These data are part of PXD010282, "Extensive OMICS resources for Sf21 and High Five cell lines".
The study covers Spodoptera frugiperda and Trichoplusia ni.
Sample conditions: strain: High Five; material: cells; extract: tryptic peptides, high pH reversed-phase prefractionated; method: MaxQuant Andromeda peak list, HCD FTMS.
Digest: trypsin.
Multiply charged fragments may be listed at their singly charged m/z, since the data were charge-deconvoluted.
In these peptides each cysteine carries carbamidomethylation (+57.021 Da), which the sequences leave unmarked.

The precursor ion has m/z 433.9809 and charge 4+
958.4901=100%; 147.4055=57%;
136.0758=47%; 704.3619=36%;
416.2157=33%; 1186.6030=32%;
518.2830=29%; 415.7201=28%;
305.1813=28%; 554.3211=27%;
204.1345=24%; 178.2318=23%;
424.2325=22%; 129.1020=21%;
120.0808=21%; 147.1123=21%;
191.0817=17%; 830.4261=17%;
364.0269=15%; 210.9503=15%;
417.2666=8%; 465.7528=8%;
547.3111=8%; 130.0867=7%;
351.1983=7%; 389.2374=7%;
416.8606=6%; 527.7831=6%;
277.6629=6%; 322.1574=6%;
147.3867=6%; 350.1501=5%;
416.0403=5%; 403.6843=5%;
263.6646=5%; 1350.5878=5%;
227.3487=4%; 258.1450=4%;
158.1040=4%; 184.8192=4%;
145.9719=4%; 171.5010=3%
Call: RLFHFEQLDLETGK
Estimated probability: 99%
Runners-up: none
Formula: C79H121N21O23
Calculated mass: 1731.8944 Da
Precursor mass error: +0.0 ppm
Cleavages seen: 9 of 13
Organism: Trichoplusia ni
Measured neutral mass: 1731.894 Da
Assignments: immonium F 120.0808, y1-H2O 129.1020, y1-NH3 130.0867, y1 147.1123, y2 204.1345, b4^2+ 277.6629, y3 305.1813, b5^2+ 351.1983, b6^2+ 415.7201, y4-H2O 416.2157, b3 417.2666, b8-NH3^2+ 527.7831, y5 547.3111, b4 554.3211, b6 830.4261, b7 958.4901, b9 1186.6030